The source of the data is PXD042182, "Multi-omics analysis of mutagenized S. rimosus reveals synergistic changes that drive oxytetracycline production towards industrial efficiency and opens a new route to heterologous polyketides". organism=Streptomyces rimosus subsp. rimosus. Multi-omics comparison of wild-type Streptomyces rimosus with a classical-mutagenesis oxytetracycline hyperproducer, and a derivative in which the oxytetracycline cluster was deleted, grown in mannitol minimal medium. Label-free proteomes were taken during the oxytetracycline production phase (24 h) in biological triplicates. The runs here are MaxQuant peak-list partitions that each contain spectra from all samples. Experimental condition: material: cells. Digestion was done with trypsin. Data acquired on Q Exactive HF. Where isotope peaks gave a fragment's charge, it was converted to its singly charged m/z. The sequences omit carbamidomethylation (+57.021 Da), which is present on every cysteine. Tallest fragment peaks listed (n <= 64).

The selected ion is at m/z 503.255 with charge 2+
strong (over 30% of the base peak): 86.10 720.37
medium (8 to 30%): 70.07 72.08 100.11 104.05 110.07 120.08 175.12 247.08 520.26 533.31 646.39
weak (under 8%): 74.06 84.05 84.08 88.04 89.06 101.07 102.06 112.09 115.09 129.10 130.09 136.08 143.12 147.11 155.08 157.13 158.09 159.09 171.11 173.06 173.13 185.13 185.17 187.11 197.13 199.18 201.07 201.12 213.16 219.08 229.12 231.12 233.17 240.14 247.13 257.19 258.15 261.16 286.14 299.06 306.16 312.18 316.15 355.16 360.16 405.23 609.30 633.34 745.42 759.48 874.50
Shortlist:
- DGISLDVMR	confident
Monoisotopic mass: 1004.4961 Da
Matched intensity: 54%
Observed mass: 1004.495 Da
Peaks accounted for: [(86.10, "L/I immonium"), (720.37, "y6"), (72.08, "V immonium"), (175.12, "y1"), (104.05, "M immonium"), (520.26, "y4"), (201.12, "int. IS"), (405.23, "y3"), (633.34, "y5"), (173.13, "int. IS-CO"), (143.12, "int. GI-CO"), (88.04, "a1"), (158.09, "y1-NH3"), (173.06, "b2"), (316.15, "int. SLD"), (171.11, "int. GI"), (231.12, "int. VM"), (229.12, "int. LD"), (258.15, "a3"), (286.14, "b3"), (112.09, "R-NH3 immonium"), (306.16, "y2"), (355.16, "b4-H2O")]